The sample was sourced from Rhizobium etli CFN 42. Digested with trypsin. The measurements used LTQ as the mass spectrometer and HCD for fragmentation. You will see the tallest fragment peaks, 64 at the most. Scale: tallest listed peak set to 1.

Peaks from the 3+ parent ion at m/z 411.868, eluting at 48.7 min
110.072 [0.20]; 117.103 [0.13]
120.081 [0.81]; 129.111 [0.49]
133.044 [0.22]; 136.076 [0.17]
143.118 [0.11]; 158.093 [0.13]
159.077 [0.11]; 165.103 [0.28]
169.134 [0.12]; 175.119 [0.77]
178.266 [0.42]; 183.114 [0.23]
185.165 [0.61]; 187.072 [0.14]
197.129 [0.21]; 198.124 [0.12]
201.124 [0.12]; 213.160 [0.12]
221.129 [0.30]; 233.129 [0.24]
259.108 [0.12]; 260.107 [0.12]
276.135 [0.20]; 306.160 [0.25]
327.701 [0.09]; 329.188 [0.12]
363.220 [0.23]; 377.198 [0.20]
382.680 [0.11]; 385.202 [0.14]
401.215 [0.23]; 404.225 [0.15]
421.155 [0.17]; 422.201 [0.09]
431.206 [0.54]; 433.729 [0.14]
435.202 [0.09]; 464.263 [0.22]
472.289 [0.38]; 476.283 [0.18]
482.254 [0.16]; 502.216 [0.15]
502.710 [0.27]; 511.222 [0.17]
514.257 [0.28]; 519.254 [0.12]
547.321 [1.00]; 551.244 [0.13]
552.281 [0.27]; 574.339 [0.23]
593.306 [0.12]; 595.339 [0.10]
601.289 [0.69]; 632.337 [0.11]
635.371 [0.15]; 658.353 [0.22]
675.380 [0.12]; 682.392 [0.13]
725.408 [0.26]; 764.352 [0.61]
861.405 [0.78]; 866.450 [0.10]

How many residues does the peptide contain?
10 residues in total.

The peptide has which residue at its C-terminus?
It is arginine (R).

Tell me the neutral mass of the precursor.
1232.582 Da, obtained as 3 × (m/z − 1.00728).

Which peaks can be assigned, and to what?
110.072: imm. H
133.044: imm. C(cam)
136.076: imm. Y
158.093: y1-NH3
175.119: y1
185.165: a2
213.160: b2
306.160: y2
377.198: y3
382.680: y6²⁺
421.155: int(C[+57.0215]PY)
422.201: y7-H2O²⁺
431.206: y7²⁺
502.216: y8-H2O²⁺
502.710: y8-NH3²⁺
511.222: y8²⁺
514.257: y4
601.289: y5
764.352: y6
861.405: y7

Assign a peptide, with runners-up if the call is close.
IVC[+57.0215]PYSHAMR (confident, 99%)

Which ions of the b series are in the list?
b2.

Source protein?
Probable organic hydroperoxide resistance (Osmotically inducible) protein (RHE_CH01174, Q2KB07), residues 121 to 130.